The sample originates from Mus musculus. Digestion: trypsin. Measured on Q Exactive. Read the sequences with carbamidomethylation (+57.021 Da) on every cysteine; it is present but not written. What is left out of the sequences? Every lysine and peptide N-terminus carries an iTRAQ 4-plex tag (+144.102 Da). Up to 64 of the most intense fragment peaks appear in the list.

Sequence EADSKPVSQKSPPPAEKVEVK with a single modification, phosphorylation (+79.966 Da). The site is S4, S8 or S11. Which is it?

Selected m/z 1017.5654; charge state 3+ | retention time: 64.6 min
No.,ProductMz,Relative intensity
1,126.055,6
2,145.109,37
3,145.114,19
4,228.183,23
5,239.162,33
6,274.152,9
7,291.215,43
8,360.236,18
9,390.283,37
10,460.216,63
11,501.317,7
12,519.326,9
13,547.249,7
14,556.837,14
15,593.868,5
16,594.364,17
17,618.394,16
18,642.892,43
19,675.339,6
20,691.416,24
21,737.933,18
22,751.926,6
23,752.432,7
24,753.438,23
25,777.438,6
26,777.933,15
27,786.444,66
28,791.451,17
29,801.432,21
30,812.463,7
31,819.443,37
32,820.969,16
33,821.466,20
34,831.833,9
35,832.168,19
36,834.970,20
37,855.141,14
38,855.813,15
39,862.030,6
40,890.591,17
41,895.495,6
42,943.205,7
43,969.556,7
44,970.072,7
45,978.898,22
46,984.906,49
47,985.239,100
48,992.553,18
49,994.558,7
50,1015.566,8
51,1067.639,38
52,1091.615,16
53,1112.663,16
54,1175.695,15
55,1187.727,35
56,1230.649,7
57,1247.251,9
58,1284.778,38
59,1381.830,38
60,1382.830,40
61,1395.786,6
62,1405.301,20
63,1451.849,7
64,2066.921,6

The signal assigned to b10^2 at 751.926 and b9 at 1230.649 is compatible with S11 and not with S8. When tested against b4 at 547.249, b5 at 819.443 and b7 at 1015.566, the placement at S11 holds and the placement at S4 does not. The peptide is EADSKPVSQKS(ph)PPPAEKVEVK; the site is S11.

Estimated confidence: firm, 99%
Peak identities:
- 145.109: intact tag
- 274.152: b1
- 291.215: y1
- 360.236: internal-SK
- 390.283: y2
- 460.216: b3
- 501.317: y3-H2O
- 519.326: y3
- 547.249: b4
- 594.364: y8^2
- 618.394: y4
- 642.892: y9^2
- 691.416: y10^2
- 751.926: b10^2
- 752.432: b10^2 isotope
- 786.444: b11-H3PO4^2
- 791.451: a5
- 801.432: b5-H2O
- 819.443: b5
- 834.970: b12-H3PO4^2
- 862.030: y12-H3PO4^2
- 890.591: y5
- 984.906: prec-H3PO4^3
- 985.239: prec-H3PO4^3 isotope
- 1015.566: b7
- 1067.639: y16-H3PO4^2
- 1187.727: y8
- 1230.649: b9
- 1247.251: y18-H3PO4^2
- 1284.778: y9
- 1381.830: y10
- 1382.830: y10 isotope